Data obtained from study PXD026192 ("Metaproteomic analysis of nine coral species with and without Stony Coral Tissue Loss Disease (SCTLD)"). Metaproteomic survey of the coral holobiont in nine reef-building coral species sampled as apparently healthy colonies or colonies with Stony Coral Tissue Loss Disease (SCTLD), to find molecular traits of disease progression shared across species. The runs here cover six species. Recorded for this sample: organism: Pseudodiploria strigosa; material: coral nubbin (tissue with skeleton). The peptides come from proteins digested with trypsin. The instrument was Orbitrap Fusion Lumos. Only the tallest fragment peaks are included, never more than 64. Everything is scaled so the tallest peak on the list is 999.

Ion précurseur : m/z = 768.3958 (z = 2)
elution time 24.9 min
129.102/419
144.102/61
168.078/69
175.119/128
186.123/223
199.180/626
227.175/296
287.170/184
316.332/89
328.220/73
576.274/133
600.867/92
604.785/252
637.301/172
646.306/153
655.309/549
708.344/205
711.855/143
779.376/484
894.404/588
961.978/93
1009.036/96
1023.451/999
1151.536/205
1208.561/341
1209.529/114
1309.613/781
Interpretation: LITGKEDAANNYAR (0.65) / LLTGKEDAANNYAR (0.35)
Annotation, assuming the first: 1023.451 is y9; 1309.613 is y12; 199.180 is a2; 894.404 is y8; 655.309 is y12++; 779.376 is y7; 1208.561 is y11; 227.175 is b2; 604.785 is y11++; 186.123 is internal-GK; 708.344 is y6; 1151.536 is y10; 287.170 is internal-TGK; 637.301 is y5; 646.306 is y12-H2O++; 711.855 is y13++; 576.274 is y10++; 175.119 is y1; 328.220 is b3